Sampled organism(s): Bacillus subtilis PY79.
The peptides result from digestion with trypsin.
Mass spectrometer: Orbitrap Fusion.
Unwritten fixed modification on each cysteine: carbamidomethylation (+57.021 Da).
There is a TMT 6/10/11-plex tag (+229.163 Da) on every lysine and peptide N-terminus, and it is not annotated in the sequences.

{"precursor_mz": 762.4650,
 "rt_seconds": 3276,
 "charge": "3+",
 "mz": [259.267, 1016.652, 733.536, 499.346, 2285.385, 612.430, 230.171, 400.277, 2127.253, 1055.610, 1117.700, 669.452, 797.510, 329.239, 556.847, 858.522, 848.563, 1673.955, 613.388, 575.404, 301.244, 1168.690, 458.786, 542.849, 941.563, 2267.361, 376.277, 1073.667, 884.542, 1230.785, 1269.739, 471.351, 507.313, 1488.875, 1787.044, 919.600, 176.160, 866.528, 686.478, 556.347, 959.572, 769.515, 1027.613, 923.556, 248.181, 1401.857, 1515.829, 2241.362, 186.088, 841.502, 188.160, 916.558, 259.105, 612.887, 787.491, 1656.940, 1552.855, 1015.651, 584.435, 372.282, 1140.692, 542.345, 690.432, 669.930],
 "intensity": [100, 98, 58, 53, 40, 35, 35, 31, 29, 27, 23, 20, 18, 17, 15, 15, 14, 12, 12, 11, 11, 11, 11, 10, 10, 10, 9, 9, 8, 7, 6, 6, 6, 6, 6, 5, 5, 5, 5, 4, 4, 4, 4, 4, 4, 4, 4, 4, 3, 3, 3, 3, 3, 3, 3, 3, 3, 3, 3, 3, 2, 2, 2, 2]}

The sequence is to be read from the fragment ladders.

At charge 3+, a precursor m/z of 762.4650 gives a neutral mass of 2284.373 Da.

Start at 19.018 (water plus a proton) and follow the y series from the C-terminus:
y1 376.277: +357.259 = K(+229.16)
y2 733.536: +357.259 = K(+229.16)
y3 848.563: +115.027 = D
y4 919.600: +71.037 = A
y5 1016.652: +97.052 = P
y6 1117.700: +101.048 = T
y7 1230.785: +113.085 = L/I
y9 1401.857: +171.072 = a gap, perhaps G + N
y10 1488.875: +87.018 = S
y12 1673.955: +185.080 = a gap, perhaps A + N, or G + Q
y13 1787.044: +113.089 = L/I
The last y ion falls 498.34 short of MH+, which corresponds to a gap, perhaps L/I + R, after taking off the terminal +229.16

b ladder as read from the N-terminus, with a proton (1.007) as the base:
b1 329.239: +328.232 = V with the terminal +229.16
b2 400.277: +71.038 = A
b3 499.346: +99.069 = V
b4 612.430: +113.084 = L/I
b5 669.452: +57.022 = G
b6 797.510: +128.058 = Q
b7 884.542: +87.032 = S
b8 941.563: +57.021 = G
b9 1055.610: +114.047 = N
b10 1168.690: +113.080 = L/I
b11 1269.739: +101.049 = T
b? 1552.855: +283.116 = a gap, perhaps P + W
Subtract the last b ion from the whole peptide (MH+, less water): 714.51 = a gap consistent with K(+229.16) + K(+229.16)

For the matched peptide, VAVIGQSGNLTPADKK, the calculated mass is 2284.372 Da. The masses do not tell L from I, so that choice is not read from the ladders.

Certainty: near certain, 99%
Annotated peaks:
- y5, 1016.652
- y2, 733.536
- b3, 499.346
- precursor, 2285.385
- b4, 612.430
- cleaved tag, 230.171
- b2, 400.277
- b9, 1055.610
- y6, 1117.700
- b5, 669.452
- b6, 797.510
- b1, 329.239
- y3, 848.563
- y12, 1673.955
- a1, 301.244
- b10, 1168.690
- b8, 941.563
- y1, 376.277
- b7, 884.542
- y7, 1230.785
- b11, 1269.739
- a3, 471.351
- y10, 1488.875
- y13, 1787.044
- y4, 919.600
- b7-H2O, 866.528
- a6, 769.515
- a9, 1027.613
- b8-H2O, 923.556
- y9, 1401.857
- internal GQ, 186.088
- internal SGN, 259.105
- y12-NH3, 1656.940
- b14, 1552.855
- a4, 584.435
- a2, 372.282
- a10, 1140.692